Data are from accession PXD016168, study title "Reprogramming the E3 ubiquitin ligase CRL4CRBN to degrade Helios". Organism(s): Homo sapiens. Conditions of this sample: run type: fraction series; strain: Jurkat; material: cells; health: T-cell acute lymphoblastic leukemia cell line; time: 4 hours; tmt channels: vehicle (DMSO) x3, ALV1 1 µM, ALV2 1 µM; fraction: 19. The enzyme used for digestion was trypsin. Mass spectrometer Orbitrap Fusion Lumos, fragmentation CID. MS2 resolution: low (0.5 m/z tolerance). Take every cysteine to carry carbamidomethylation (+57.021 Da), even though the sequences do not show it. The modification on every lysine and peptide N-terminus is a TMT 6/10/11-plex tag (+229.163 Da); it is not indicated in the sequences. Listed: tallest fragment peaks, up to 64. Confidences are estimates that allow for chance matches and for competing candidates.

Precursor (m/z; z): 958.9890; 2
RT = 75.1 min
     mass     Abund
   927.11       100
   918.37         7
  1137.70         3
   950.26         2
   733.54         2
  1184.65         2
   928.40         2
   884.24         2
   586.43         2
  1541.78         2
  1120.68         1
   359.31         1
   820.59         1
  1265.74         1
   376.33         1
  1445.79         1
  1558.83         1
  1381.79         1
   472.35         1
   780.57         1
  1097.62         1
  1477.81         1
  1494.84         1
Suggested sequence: ELNFSSTEQM(ox)EK
ID confidence: probable
Calculated mass: 1915.9603 Da
Explained intensity: 10%
Backbone bonds with an ion: 6 of 11
Species: Homo sapiens
Observed mass: 1915.963 Da
Residues whose order the peaks leave open: E1-L2, S5-E8, M10-E11
Fragment assignments: y1 (376.33), b2 (472.35), b3 (586.43), b4 (733.54), y4 (780.57), prec-H2O++ (950.26), b8 (1137.70), b9 (1265.74)